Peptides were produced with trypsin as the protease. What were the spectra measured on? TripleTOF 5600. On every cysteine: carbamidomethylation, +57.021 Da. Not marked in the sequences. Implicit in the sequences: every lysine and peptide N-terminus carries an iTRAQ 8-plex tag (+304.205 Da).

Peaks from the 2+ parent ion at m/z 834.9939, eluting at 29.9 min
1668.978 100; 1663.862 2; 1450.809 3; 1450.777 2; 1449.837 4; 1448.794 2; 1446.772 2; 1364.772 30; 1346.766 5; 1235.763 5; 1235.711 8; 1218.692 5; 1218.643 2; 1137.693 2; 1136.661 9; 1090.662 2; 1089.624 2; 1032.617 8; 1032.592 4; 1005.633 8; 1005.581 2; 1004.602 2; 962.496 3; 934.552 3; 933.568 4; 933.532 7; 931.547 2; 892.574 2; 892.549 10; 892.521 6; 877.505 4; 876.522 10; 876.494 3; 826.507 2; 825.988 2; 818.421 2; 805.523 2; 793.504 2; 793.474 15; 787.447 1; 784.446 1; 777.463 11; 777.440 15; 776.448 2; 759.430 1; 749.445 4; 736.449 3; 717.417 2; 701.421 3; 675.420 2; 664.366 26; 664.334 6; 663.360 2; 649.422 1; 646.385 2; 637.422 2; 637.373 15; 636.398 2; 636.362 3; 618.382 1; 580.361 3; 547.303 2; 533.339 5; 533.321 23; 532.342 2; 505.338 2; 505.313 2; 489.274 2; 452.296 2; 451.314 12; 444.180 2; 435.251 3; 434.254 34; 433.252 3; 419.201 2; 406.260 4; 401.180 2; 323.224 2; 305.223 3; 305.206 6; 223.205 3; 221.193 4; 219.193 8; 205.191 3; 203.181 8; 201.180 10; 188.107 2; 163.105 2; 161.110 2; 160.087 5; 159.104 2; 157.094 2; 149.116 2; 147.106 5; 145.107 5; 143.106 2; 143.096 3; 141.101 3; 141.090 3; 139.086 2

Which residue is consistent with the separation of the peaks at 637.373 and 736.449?
The distance between the peaks is 99.076, which fits the residue mass of valine (V), 99.068.

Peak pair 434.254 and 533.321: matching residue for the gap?
The gap equals 99.067 and corresponds to valine (V), which has a residue mass of 99.068.

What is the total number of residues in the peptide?
It contains 10 residues.

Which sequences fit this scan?
EVMIVGVGEK
Certainty: confident, 99%

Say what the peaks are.
406.260 a1, 434.254 b1, 451.314 y1, 505.338 a2, 533.321 b2, 580.361 y2, 618.382 y9^2+, 636.362 a3, 637.373 y3, 664.366 b3, 736.449 y4, 759.430 b4-18, 776.448 y5-17, 777.440 b4, 793.474 y5, 825.988 precursor-18^2+, 876.522 b5, 892.549 y6, 933.532 b6, 1004.602 a7, 1005.633 y7, 1032.617 b7, 1089.624 b8, 1136.661 y8, 1218.692 b9, 1235.711 y9, 1668.978 precursor

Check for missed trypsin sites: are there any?
No.

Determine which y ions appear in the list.
y1, y2, y3, y4, y5, y6, y7, y8 and y9.

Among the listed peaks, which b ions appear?
b1, b2, b3, b4, b5, b6, b7, b8 and b9.

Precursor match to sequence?
-0.5 ppm, based on a calculated m/z of 834.9944.